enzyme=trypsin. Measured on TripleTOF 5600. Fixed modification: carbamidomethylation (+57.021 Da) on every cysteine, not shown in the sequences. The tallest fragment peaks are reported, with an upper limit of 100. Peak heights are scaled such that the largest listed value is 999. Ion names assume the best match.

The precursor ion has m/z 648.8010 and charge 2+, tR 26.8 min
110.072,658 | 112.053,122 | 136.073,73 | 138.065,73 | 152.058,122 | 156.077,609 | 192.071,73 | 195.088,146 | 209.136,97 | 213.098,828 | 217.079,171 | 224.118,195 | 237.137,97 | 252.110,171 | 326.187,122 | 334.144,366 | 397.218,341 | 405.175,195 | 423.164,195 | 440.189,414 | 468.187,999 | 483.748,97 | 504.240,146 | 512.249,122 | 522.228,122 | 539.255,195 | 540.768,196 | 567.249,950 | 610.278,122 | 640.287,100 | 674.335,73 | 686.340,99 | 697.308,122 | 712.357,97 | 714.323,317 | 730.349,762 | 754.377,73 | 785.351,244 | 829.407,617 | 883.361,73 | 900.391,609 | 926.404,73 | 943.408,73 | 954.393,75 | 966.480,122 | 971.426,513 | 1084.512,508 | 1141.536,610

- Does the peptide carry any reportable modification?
  No reportable modification.

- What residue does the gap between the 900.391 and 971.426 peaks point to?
  The gap equals 71.035 and corresponds to alanine (A), which has a residue mass of 71.037.

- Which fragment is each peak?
  * 156.077 = y1+
* 213.098 = y2+
* 326.187 = y3+
* 397.218 = y4+
* 512.249 = y5+
* 730.349 = y7+
* 829.407 = y8+
* 966.480 = y9+
* 483.748 = y9++
* 540.768 = y10++
* 217.079 = b2+
* 468.187 = b4+
* 567.249 = b5+
* 714.323 = b6+
* 785.351 = b7+
* 900.391 = b8+
* 971.426 = b9+
* 1084.512 = b10+
* 1141.536 = b11+
* 138.065 = y1-H2O+
* 195.088 = y2-H2O+
* 883.361 = b8-NH3+
* 954.393 = b9-NH3+
* 440.189 = a4+
* 640.287 = p-NH3++
* 237.137 = internal-HV
* 252.110 = internal-NH
* 334.144 = internal-FAD
* 110.072 = Imm-H

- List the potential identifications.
  1. SENHVFADAIGH (secure, 99%)

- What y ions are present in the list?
  y1, y2, y3, y4, y5, y7, y8, y9 and y10.